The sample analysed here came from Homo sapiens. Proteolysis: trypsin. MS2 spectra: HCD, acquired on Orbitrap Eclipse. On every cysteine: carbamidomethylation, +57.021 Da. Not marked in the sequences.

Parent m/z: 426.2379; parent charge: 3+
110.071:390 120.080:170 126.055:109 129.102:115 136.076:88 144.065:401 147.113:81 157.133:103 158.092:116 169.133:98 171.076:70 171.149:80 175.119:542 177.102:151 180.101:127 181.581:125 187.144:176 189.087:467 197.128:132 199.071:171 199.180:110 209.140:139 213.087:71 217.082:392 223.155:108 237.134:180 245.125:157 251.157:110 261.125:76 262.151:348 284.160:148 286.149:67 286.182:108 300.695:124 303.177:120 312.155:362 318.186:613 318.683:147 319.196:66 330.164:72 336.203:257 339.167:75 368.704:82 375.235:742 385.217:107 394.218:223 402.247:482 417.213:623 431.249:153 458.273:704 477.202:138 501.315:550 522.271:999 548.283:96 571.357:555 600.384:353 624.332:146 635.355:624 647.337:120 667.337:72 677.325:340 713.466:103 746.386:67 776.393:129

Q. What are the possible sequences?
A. HVVPN[+0.9840]EVVVQR
Certainty: 95%
Runners-up: nothing close

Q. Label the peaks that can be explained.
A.
y4: 501.315
y1: 175.119
y3: 402.247
imm. H: 110.071
VPN[+0.9840] internal: 312.155
y5: 600.384
b6: 677.325
b3: 336.203
b2: 237.134
a2: 209.140
b7: 776.393
y5++: 300.695
y2: 303.177
y1-NH3: 158.092
y4++: 251.157
y3-NH3: 385.217
b5: 548.283
b6++: 339.167
b6-H2O++: 330.164
y2-NH3: 286.149

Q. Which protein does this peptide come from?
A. Gelsolin (GSN, P06396), residues 178 to 188; the same sequence is also encoded elsewhere (other genes: 1).

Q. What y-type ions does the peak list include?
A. y1, y2, y3, y4 and y5.

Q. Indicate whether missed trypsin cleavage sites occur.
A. Missed sites: 0.